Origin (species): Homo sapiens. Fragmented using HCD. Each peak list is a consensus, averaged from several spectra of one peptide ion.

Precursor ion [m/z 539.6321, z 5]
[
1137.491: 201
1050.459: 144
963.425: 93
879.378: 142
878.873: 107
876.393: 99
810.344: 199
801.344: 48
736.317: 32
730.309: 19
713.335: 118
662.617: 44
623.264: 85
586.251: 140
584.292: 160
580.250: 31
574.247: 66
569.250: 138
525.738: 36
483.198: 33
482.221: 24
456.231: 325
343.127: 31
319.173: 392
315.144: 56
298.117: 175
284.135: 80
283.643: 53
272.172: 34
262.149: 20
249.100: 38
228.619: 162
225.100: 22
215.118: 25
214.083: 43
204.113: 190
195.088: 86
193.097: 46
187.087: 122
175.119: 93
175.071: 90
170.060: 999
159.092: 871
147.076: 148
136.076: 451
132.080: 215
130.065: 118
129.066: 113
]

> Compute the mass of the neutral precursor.
Take the m/z, subtract 1.00728, multiply what remains by 5, and you get 2693.124 Da.

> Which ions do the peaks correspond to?
175.119	y1
262.149	y2
319.173	y3
456.231	y4
228.619	y4^2
584.292	y5
713.335	y6
876.393	y7
963.425	y8
482.221	y8^2
1050.459	y9
525.738	y9^2
1137.491	y10
569.250	y10^2
878.873	y17^2
586.251	y17^3
662.617	y19^3
315.144	b2
810.344	b7
283.643	y5-H2O^2
284.135	y5-NH3^2
801.344	y16-H2O^2
298.117	b2-NH3
147.076	internal SS-CO
175.071	internal SS
195.088	internal HG
225.100	internal HS
136.076	imm. Y
159.092	imm. W
879.378	y17^2 13C

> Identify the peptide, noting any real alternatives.
WQSSGYTQHGSGSGHSSSYEQHGSR
Probability correct: 99%

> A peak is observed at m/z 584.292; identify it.
You are looking at y5 at m/z 584.292, which corresponds to the last 5 residues (QHGSR), charge 1+.